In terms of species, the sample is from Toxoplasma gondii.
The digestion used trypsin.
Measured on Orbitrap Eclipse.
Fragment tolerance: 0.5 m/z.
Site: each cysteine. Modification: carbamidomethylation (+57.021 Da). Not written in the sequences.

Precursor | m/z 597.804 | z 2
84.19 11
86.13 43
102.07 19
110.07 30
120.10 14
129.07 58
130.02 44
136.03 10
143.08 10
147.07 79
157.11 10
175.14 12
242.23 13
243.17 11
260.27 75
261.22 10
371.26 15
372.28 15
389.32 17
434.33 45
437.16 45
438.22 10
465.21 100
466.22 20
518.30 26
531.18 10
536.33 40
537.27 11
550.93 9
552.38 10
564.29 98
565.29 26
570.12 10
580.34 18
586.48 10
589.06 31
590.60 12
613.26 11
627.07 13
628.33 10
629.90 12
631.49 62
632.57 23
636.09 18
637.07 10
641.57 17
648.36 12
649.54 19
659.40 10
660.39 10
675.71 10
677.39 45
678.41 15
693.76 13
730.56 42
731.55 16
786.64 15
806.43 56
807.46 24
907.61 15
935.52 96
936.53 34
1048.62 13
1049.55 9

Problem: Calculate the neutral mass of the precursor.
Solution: 1193.593 Da. Working: subtract the proton mass 1.00728 from the m/z, then multiply by 2.

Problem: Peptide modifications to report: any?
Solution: Yes, specifically cyclisation to pyroglutamate on the N-terminus.

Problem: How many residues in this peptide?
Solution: Length: 10 residues.

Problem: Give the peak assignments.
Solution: y1 +K 147.07, y2 +L 260.27, y3 +E 389.32, y4 +E 518.30, y5 +I 631.49, y6 +V 730.56, y7^2 +H 434.33, b4 465.21, b5 +V 564.29, b6 +I 677.39, b7 +E 806.43, b8 +E 935.52, b9 +L 1048.62, y1-18 129.07, y2-18 242.23, y3-18 371.26, b6-18 659.40, b6-17 660.39, a1 84.19, precursor-18^2 589.06, Imm-L/I 86.13, Imm-H 110.07, b4 isotope 466.22, b5 isotope 565.29, y5 isotope 632.57, b6 isotope 678.41, y6 isotope 731.55, b7 isotope 807.46, b8 isotope 936.53, b9 isotope 1049.55

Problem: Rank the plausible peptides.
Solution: {"[Gln->pyro-Glu]-QSEHVIEELK": "firm, 99%"}